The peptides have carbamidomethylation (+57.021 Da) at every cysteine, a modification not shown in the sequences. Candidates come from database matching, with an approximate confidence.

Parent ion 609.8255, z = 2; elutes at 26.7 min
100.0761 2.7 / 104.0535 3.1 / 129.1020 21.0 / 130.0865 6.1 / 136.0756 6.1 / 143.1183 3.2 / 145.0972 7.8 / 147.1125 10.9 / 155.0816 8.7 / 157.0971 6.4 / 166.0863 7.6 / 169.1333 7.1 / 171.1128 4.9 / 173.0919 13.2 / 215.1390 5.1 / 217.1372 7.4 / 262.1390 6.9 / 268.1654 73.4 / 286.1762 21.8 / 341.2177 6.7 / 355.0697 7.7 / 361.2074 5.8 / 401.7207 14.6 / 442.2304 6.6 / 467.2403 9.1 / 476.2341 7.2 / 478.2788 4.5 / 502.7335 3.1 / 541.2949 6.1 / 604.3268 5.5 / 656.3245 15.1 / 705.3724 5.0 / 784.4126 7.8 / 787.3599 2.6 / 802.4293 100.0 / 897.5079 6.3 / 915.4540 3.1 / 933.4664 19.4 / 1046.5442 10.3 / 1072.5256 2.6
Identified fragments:
147.1125,y1 +K
262.1390,y2 +D
361.2074,y3 +V
476.2341,y4 +D
604.3268,y5 +K
705.3724,y6 +T
802.4293,y7 +P
401.7207,y7^2
933.4664,y8 +M
467.2403,y8^2
1046.5442,y9 +L
173.0919,b2 +AT
286.1762,b3 +L
1072.5256,b10
129.1020,y1-H2O
130.0865,y1-NH3
784.4126,y7-H2O
915.4540,y8-H2O
155.0816,b2-H2O
268.1654,b3-H2O
145.0972,a2
215.1390,internal-TL
442.2304,internal-PTKD
541.2949,internal-PTKDV
656.3245,internal-PTKDVD
104.0535,imm(M)
Leading candidate: ATLMPTKDVDK
Confidence: firm, 99%
Molecular formula: C52H91N13O18S; Theoretical neutral mass: 1217.6326 Da; Precursor error: +3.2 ppm; Matched intensity: 84%; Bonds covered: 9 of 10; Protein: Tuberin (TSC2, P49815); Position in protein: 1622-1632; Protein's organism: Homo sapiens; Observed mass: 1217.636 Da

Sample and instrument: Organism of origin: Homo sapiens. The sample: strain: SUP-B15; material: cells; extract: HLA class I bound peptides (immunoprecipitation); method: Q Exactive. The peptide ions were fragmented by HCD.